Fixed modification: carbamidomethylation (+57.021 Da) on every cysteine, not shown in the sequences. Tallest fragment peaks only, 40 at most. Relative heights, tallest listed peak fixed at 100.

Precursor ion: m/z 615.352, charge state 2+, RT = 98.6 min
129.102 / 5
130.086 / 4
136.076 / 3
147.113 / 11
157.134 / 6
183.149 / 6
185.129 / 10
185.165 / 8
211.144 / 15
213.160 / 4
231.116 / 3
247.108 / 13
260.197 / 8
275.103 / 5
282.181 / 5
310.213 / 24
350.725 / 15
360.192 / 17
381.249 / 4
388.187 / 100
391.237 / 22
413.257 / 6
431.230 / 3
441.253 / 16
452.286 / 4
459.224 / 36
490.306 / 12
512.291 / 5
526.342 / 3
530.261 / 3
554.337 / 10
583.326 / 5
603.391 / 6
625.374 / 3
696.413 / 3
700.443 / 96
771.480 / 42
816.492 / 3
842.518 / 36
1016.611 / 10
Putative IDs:
#1 [Gln->pyro-Glu]-QYLAAPLVMLK: 99%
Formula: C59H96N12O14S
Cleavages seen: 9 of 10
Source protein: Polyunsaturated fatty acid lipoxygenase ALOX12 (ALOX12, P18054)
Taxon: Homo sapiens
Observed mass: 1228.689 Da
Order not shown by the fragments: Q1-Y2
Annotated peaks: 388.187 -> b(3); 700.443 -> y(6); 771.480 -> y(7); 459.224 -> b(4); 842.518 -> y(8); 310.213 -> internal PLV; 391.237 -> y(3); 360.192 -> a(3); 441.253 -> internal PLVM; 211.144 -> internal PL; 350.725 -> y(6)(2+); 247.108 -> a(2); 490.306 -> y(4); 147.113 -> y(1); 554.337 -> internal PLVML; 185.129 -> internal LA; 185.165 -> internal LV-28; 260.197 -> y(2); 157.134 -> internal LA-28; 603.391 -> y(5); 183.149 -> internal PL-28; 129.102 -> y(1)-18; 282.181 -> internal APL; 275.103 -> b(2); 381.249 -> internal APLV; 130.086 -> y(1)-17; 213.160 -> internal LV; 231.116 -> internal VM; 530.261 -> b(5); 136.076 -> imm Y; 431.230 -> a(4)

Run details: organism=Homo sapiens. Conditions of this sample: material: saliva; clinical group: healthy; fraction: 7. The digestion used trypsin. Method used for fragmentation: HCD.